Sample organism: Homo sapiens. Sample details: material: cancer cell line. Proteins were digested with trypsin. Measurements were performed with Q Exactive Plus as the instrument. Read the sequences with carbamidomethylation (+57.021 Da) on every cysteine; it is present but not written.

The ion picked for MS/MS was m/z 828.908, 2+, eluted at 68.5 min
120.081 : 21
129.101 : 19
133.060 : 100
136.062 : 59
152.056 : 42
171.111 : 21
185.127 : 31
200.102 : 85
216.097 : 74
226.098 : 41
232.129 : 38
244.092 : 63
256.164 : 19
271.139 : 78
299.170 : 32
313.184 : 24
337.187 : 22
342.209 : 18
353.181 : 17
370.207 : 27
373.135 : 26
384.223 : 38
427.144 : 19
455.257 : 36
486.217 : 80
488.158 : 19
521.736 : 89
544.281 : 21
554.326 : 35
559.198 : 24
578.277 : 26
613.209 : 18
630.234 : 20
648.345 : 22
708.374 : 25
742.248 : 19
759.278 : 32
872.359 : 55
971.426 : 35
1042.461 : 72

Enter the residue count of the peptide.
16 residues.

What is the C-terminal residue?
Asparagine [N].

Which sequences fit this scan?
NEEDAAELVALAQAVN, probability 99%

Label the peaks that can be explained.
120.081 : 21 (none)
129.101 : 19 (none)
133.060 : 100 (y1)
136.062 : 59 (none)
152.056 : 42 (none)
171.111 : 21 (none)
185.127 : 31 (none)
200.102 : 85 (none)
216.097 : 74 (a2)
226.098 : 41 (none)
232.129 : 38 (y2)
244.092 : 63 (b2)
256.164 : 19 (int(ALA))
271.139 : 78 (int(AQA))
299.170 : 32 (int(QAV))
313.184 : 24 (int(LAQ))
337.187 : 22 (none)
342.209 : 18 (none)
353.181 : 17 (none)
370.207 : 27 (int(AQAV))
373.135 : 26 (b3)
384.223 : 38 (int(ALAQ))
427.144 : 19 (none)
455.257 : 36 (none)
486.217 : 80 (none)
488.158 : 19 (b4)
521.736 : 89 (none)
544.281 : 21 (none)
554.326 : 35 (none)
559.198 : 24 (b5)
578.277 : 26 (none)
613.209 : 18 (b6-NH3)
630.234 : 20 (b6)
648.345 : 22 (none)
708.374 : 25 (none)
742.248 : 19 (b7-NH3)
759.278 : 32 (b7)
872.359 : 55 (b8)
971.426 : 35 (b9)
1042.461 : 72 (b10)

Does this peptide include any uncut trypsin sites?
Count: 0.

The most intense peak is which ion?
Ion: y1. m/z: 133.060. Corresponds to the last residue (N), charge 1+.

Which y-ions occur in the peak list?
y1 and y2.